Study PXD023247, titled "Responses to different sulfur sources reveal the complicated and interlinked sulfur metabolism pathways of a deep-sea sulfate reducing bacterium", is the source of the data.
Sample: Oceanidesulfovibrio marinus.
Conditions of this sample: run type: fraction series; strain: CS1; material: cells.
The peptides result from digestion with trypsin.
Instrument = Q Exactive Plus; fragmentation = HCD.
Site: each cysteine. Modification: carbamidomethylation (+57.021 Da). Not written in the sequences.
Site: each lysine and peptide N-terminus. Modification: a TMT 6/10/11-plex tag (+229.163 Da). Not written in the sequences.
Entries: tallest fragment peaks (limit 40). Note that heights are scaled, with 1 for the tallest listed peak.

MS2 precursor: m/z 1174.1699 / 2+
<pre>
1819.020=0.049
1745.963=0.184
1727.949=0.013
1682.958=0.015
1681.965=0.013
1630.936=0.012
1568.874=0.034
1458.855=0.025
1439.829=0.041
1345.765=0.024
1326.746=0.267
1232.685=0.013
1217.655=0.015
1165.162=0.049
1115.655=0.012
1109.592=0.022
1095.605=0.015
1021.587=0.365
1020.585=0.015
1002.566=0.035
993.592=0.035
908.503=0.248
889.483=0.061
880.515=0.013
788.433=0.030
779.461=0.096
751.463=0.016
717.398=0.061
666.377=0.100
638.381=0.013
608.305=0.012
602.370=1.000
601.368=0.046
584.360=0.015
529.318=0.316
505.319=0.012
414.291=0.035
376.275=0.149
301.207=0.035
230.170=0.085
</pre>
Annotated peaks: 376.275 [y1]; 505.319 [y2]; 602.370 [y3]; 717.398 [y4]; 788.433 [y5]; 889.483 [y6]; 1002.566 [y7]; 1115.655 [y8]; 1326.746 [y10]; 1439.829 [y11]; 1568.874 [y12]; 1681.965 [y13]; 1819.020 [y14]; 301.207 [b1]; 414.291 [b2]; 529.318 [b3]; 666.377 [b4]; 779.461 [b5]; 908.503 [b6]; 1021.587 [b7]; 1232.685 [b9]; 1345.765 [b10]; 1458.855 [b11]; 1630.936 [b13]; 1745.963 [b14]; 584.360 [y3-H2O]; 1727.949 [b14-H2O]; 638.381 [a4]; 751.463 [a5]; 880.515 [a6]; 993.592 [a7]; 1165.162 [p-H2O^2]; 230.170 [tag ion]; 1682.958 [y13 13C]
What it could be:
#1 ALDHLEIPNIITADPEK 99%
PTMs: only the fixed ones | Elemental formula: C100[13C]8H177N23[15N]2O32 | Monoisotopic mass: 2346.3201 Da | Intensity explained: 97% | Cleavages seen: 15 of 16 | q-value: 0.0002 | Observed mass: 2346.325 Da | Order not shown by the fragments: P8-N9